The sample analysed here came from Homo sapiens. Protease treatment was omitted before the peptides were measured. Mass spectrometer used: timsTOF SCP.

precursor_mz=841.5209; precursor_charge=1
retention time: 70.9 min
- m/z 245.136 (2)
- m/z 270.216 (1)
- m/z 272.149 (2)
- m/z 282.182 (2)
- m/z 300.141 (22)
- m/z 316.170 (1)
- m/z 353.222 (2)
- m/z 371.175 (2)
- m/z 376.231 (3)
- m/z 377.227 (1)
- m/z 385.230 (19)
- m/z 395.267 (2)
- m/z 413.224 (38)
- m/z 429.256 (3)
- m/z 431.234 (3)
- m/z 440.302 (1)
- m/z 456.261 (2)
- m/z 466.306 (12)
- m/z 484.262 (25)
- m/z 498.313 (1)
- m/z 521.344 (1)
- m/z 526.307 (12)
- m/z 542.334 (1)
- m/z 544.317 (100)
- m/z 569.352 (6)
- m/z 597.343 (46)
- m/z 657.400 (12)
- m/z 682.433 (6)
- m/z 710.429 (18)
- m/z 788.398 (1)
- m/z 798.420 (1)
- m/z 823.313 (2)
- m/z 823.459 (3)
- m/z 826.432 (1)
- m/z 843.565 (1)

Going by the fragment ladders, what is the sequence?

Given a precursor m/z of 841.5209 and a charge of 1+, the neutral mass equals 840.514 Da.

Starting from water plus a proton (19.018), the y series reads from the C-terminus:
y? 376.231: +357.213 = an unread stretch
y? 544.317: +168.086 = possibly A + P (order not shown)
y? 657.400: +113.083 = L/I
How far from the last y ion to MH+? 184.12 = possibly A + L/I (order not shown)

b-ion series, N-terminus onward, starting at 1.007 (a proton):
b? 395.267: +394.260 = an unread stretch
b? 466.306: +71.039 = A
b? 597.343: +131.037 = M
b? 710.429: +113.086 = L/I
From: last b ion; to: whole peptide (MH+ - H2O); difference: 113.08 = L/I

Between the cleavages of b 395.267 and y 544.317, by the precursor mass: 97.06 = P

From these steps alone: [gap 184.12]LPAMLL. Read L as L or I.

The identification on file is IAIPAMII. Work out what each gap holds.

Gap 184.12 -> IA (184.121)
Peptide mass: 840.514 Da (calculated).

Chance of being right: 99%
Assignments: MI internal at 245.14 | a3 at 270.22 | AIP internal at 282.18 | PAM internal at 300.14 | AMI internal at 316.17 | AIPA internal at 353.22 | y3 at 376.23 | b4 at 395.27 | IPAM internal at 413.22 | y4-H2O at 429.26 | b5 at 466.31 | y5 at 544.32 | a6 at 569.35 | b6 at 597.34 | y6 at 657.40 | a7 at 682.43 | b7 at 710.43